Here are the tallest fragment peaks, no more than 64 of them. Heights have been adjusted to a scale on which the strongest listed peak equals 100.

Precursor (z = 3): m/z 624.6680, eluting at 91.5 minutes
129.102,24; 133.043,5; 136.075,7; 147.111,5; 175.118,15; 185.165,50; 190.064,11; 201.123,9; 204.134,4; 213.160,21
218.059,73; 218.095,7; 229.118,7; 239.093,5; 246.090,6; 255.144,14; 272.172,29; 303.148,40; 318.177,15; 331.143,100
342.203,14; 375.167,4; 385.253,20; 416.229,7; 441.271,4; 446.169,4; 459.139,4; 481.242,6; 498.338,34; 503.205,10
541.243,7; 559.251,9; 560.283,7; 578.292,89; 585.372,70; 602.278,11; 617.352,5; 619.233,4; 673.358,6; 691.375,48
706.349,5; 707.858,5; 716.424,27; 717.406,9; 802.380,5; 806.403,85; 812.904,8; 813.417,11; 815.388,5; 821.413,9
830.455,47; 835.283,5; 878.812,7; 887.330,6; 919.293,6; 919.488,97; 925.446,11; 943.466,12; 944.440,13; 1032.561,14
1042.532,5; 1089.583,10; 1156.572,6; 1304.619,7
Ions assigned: y1 +R 175.118, y2 +P 272.172, y3 +L 385.253, y4 +L 498.338, y5 +S 585.372, y7 +NM 830.455, b2 +VI 213.160, b3 +E 342.203, b4 +V 441.271, b9 943.466, b10 +V 1042.532, b11 +N 1156.572, y2-NH3 255.144, y7-NH3 813.417, y13-NH3^2 707.858, y15-H2O^2 821.413, a2 185.165
Sequence: VIEVKDDGSVNMSLLPR - 99%
Calculated monoisotopic mass: 1870.9822 Da; Error: -0.0 ppm; Intensity explained: 30%; Cleavages seen: 11 of 16; Protein: RNA-binding protein (BATR1942_03150, A0ABM5LUR0); Position in protein: 197-213; Species: Bacillus atrophaeus

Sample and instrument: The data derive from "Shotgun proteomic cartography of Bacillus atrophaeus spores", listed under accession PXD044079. Sample: Bacillus atrophaeus ATCC 9372. Sample details: strain: ATCC 9372; material: spores; extract: SDS-PAGE single band, trypsin digest. Protease: trypsin. Instrument used: Q Exactive HF.